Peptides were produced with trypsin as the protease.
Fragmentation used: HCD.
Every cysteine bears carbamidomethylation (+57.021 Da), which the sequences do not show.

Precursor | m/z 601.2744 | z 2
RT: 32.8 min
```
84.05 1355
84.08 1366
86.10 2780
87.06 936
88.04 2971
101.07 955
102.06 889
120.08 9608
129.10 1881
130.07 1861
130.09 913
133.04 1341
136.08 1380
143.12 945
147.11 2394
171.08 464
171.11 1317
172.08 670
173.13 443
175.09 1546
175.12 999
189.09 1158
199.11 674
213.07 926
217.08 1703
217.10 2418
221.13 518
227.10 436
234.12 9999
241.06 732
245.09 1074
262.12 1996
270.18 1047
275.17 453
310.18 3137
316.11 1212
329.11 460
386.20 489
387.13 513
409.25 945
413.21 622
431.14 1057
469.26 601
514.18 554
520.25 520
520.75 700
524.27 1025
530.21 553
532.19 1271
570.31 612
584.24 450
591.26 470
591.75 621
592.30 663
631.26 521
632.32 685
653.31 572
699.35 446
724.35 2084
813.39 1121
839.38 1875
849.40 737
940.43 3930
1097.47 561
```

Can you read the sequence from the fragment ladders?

Precursor at m/z 601.2744 and 2+, hence neutral mass 1200.534 Da.

The y ions, taken from the C-terminus, build up from water plus a proton (19.018):
y1 147.11: +128.09 = K
y2 310.18: +163.07 = Y
y3 409.25: +99.07 = V
y4 524.27: +115.02 = D
y5 653.31: +129.04 = E
y6 724.35: +71.04 = A
y7 839.38: +115.03 = D
y8 940.43: +101.05 = T
MH+ - last y ion: 261.11 = a gap, perhaps F + N

These singly charged ions give only part of the sequence: (261.11 Da)TDAEDVYK.

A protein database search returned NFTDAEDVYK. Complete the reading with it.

NF weighs 261.111, for the gap of 261.11.
Peptide mass: 1200.530 Da (calculated).

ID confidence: secure, 99%
Peak assignments: 84.05 (imm E-H2O), 84.08 (imm K-NH3), 87.06 (a1), 88.04 (imm D), 102.06 (imm E), 120.08 (imm F), 129.10 (y1-H2O), 130.09 (y1-NH3), 136.08 (imm Y), 147.11 (y1), 189.09 (int. TD-CO), 217.08 (int. TD), 234.12 (a2), 245.09 (b2-NH3), 262.12 (b2), 310.18 (y2), 316.11 (int. DAE), 409.25 (y3), 431.14 (int. DAED), 524.27 (y4), 653.31 (y5), 724.35 (y6), 839.38 (y7), 940.43 (y8)